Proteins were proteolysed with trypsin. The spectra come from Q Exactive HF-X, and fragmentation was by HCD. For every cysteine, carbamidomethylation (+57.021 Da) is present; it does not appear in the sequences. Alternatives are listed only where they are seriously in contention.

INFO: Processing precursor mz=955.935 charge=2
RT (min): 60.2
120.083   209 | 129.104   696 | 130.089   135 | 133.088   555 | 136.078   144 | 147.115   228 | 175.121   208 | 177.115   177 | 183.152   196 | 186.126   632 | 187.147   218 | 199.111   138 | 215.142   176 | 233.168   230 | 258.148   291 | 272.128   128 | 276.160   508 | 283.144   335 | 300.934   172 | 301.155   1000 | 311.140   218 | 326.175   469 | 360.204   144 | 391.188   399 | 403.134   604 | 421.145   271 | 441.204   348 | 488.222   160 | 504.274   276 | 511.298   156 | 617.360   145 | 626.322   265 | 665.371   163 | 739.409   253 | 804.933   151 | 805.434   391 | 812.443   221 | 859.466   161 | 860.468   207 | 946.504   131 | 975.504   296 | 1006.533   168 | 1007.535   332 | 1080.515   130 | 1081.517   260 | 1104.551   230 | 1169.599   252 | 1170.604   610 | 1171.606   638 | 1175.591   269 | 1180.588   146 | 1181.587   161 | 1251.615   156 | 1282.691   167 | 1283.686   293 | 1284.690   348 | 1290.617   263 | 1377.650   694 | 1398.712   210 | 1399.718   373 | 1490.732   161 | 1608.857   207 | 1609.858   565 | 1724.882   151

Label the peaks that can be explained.
175.121: y1 +R
665.371: y5
812.443: y6 +F
975.504: y7 +Y
1104.551: y8 +E
1175.591: y9 +A
1290.617: y10 +D
1377.650: y11 +S
1490.732: y12 +I
421.145: b4
403.134: b4-H2O
120.083: Imm-F
136.078: Imm-Y

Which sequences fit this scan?
ESGM[Oxidation]ISDAEYFTEFLR
Probability: 0.90
Likely also present: GKDPLDIYFNQLLDEK (2+), giving y1 147.115, b2 186.126, y2 276.160, b3 301.155, y3 391.188, y4 504.274, b5 511.298, y5 617.360, b6 626.322, b7 739.409, y7 859.466, y8 1006.533, y9 1169.599, y10 1282.691